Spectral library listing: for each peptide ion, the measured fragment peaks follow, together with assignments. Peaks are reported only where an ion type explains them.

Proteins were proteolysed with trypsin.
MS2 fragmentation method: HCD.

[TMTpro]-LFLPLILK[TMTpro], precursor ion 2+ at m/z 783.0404
183.15 5 int LP-CO
211.14 12 int LP
305.21 26 tag ion
324.23 13 int LPL
390.30 25 a1
418.30 74 b1
437.31 6 int LPLI
451.32 53 y1
537.37 13 a2
564.40 42 y2
565.37 100 b2
650.46 19 a3
677.49 23 y3
678.45 87 b3
775.50 4 b4
790.57 6 y4
860.59 5 a5
887.62 82 y5
888.59 19 b5
973.68 4 a6
1000.71 11 y6
1001.67 14 b6
1114.76 6 b7
1147.78 9 y7
Est. probability: 99%

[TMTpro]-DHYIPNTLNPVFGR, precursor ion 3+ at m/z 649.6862
110.07 20 Imm-H
136.08 96 Imm-Y
169.13 5 int PV-CO
175.12 6 y1
184.11 4 int PN-CO
197.13 5 int PV
212.10 19 int PN
232.14 4 y2
279.15 37 b2²⁺
295.14 10 int PNT-H2O
311.17 5 int NPV
313.15 14 int PNT
360.69 14 b3²⁺
362.18 6 y3-NH3
379.21 6 y3
408.22 3 b4-H2O²⁺
420.24 46 b1
529.31 17 a2
540.28 4 int PNTLN
557.30 100 b2
575.33 35 y5
672.35 5 y6-NH3
689.37 20 y6
692.37 18 a3
720.36 33 b3
802.46 10 y7
805.45 5 a4
833.45 12 b4
903.51 10 y8
1017.55 10 y9
1097.58 4 y10-NH3
1114.60 37 y10
Est. probability: 99%

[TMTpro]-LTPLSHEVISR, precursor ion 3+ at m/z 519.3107
110.07 100 Imm-H
158.09 7 y1-NH3
175.12 22 y1
197.10 7 int SH-CO
201.12 5 int LS
225.10 16 int SH
229.12 6 int EV
245.12 13 y2-NH3
262.15 9 y2
267.11 11 int HE
305.21 7 tag ion
354.14 11 int SHE
358.21 5 y3-NH3
366.18 6 int HEV
370.71 23 y6²⁺
375.24 14 y3
390.30 10 a1
414.22 9 y7²⁺
418.30 47 b1
453.21 8 int SHEV
474.30 51 y4
491.35 5 a2
501.34 35 b2-H2O
541.81 10 b7²⁺
585.34 10 y5-H2O
603.35 73 y5
701.49 10 a4
729.48 19 b4
740.41 32 y6
798.51 13 b5-H2O
809.43 8 y7-H2O
816.52 21 b5
827.44 50 y7
940.52 12 y8
1037.57 28 y9
1138.62 9 y10
Est. probability: 99%

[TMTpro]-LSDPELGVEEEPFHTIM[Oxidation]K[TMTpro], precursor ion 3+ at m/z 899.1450
110.07 44 Imm-H
227.10 8 int PE
239.11 7 int HT
259.09 7 int EE
305.21 15 tag ion
382.19 7 int PFH
390.30 7 a1
418.30 25 b1
451.32 26 y1
466.27 6 y5-H2O²⁺
475.28 9 y5²⁺
505.33 8 b2
534.36 30 y2-CH4SO
597.34 10 y7²⁺
598.36 14 y2
620.36 100 b3
647.44 19 y3-CH4SO
711.44 11 y3
748.49 30 y4-CH4SO
812.49 15 y4
846.45 31 b5
885.55 9 y5-CH4SO
959.54 18 b6
1016.56 18 b7
1115.63 10 b8
1129.67 13 y7-CH4SO
1193.67 8 y7
1244.67 8 b9
1373.71 7 b10
1502.76 15 b11
Est. probability: 99%